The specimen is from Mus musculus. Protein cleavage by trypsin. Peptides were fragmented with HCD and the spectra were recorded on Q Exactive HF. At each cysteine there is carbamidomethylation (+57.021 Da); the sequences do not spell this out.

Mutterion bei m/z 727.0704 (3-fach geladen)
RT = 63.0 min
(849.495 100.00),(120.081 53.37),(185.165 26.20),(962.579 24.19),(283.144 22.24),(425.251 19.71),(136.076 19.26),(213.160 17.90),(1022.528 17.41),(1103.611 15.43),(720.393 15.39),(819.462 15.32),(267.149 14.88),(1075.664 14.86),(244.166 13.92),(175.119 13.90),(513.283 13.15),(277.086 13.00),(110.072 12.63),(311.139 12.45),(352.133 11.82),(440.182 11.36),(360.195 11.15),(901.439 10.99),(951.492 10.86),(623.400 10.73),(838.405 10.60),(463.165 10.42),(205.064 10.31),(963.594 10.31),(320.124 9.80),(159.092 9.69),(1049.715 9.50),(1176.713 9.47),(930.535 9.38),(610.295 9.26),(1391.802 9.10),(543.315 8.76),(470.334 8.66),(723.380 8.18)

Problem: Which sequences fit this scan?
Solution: VLM[+15.9949]EWINTTLLPEHIVVR
Assignment confidence: confident

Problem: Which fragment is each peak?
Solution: {"110.072": "H immonium", "159.092": "W immonium", "175.119": "y1", "185.165": "a2", "213.160": "b2", "277.086": "int M[+15.9949]E", "360.195": "b3", "425.251": "y7²⁺", "463.165": "int M[+15.9949]EW", "623.400": "y5", "849.495": "y7", "962.579": "y8", "1075.664": "y9", "1176.713": "y10", "1391.802": "y12"}
Probable co-eluting peptide: GDFIALDLGGSSFR (2+, m/z 727.87): b3 320.124, y6 610.295, y7 723.380, y8 838.405, y9 951.492, y10 1022.528